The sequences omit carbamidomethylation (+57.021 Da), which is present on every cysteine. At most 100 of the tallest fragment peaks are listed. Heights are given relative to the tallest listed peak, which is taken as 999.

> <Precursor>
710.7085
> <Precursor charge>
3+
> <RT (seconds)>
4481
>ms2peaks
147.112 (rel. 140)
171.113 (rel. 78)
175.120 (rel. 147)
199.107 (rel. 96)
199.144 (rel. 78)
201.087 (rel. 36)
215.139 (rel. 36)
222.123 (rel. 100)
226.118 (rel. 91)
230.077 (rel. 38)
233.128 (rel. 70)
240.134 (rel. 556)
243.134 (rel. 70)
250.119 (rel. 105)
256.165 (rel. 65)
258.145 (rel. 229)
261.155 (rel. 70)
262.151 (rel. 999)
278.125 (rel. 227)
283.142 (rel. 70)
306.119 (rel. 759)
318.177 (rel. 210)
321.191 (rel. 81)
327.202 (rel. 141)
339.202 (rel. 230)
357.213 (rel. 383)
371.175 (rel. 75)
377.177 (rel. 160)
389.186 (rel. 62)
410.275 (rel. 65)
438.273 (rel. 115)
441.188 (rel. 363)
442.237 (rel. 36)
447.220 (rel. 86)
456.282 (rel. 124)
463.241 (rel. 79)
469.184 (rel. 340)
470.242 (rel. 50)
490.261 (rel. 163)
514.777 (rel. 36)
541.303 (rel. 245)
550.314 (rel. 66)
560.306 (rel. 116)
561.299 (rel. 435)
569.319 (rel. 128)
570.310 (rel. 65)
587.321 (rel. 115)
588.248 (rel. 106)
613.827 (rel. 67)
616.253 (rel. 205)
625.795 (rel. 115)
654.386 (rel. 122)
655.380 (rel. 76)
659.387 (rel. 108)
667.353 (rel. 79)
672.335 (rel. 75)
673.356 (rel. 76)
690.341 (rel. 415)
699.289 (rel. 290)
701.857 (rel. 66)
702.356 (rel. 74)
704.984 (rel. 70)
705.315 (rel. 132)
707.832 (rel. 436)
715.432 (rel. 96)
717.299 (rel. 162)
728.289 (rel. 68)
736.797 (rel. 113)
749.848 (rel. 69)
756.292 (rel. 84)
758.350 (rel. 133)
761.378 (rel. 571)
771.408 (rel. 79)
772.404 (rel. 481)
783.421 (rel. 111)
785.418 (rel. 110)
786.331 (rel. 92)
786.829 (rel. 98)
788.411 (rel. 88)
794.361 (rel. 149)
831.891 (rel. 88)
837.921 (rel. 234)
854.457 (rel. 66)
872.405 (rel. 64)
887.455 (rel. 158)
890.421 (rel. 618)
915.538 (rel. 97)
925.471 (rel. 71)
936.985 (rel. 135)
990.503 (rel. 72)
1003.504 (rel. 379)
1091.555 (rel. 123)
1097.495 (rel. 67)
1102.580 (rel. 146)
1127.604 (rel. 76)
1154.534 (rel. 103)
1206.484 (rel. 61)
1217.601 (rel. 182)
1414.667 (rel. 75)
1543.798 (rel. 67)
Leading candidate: EKVVMPTKDVIEAEAIDSR
Match confidence: 0.99
Other contenders: none in contention
Modifications: none
Elemental formula: C91H156N24O32S
Precursor error: -0.1 ppm
From protein: Thypedin (NEMVEDRAFT_v1g238389, A7RHW3)
Species: Nematostella vectensis
Measured neutral mass: 2129.104 Da
Marked peaks: 171.11: PT-CO internal; 175.12: y1; 199.11: PT internal; 199.14: VV internal; 201.09: EA internal; 215.14: IE-CO internal; 240.13: b2-H2O; 243.13: IE internal; 258.15: b2; 262.15: y2; 327.20: PTK internal; 339.20: b3-H2O; 357.21: b3; 377.18: y3; 438.27: b4-H2O; 456.28: b4; 490.26: y4; 514.78: b9^2; 561.30: y5; 587.32: b5; 654.39: PTKDVI internal; 667.35: b6-NH3; 672.34: y6-H2O; 673.36: y12^2; 690.34: y6; 761.38: y7; 772.40: y14^2; 785.42: b7; 837.92: y15^2; 872.41: y8-H2O; 887.46: y16^2; 890.42: y8; 936.99: y17^2; 1003.50: y9; 1102.58: y10; 1127.60: b10; 1217.60: y11; 1543.80: y14

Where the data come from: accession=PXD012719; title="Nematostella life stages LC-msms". Sample organism: Nematostella vectensis. Protease for the digest: trypsin. Setup: Q Exactive, HCD.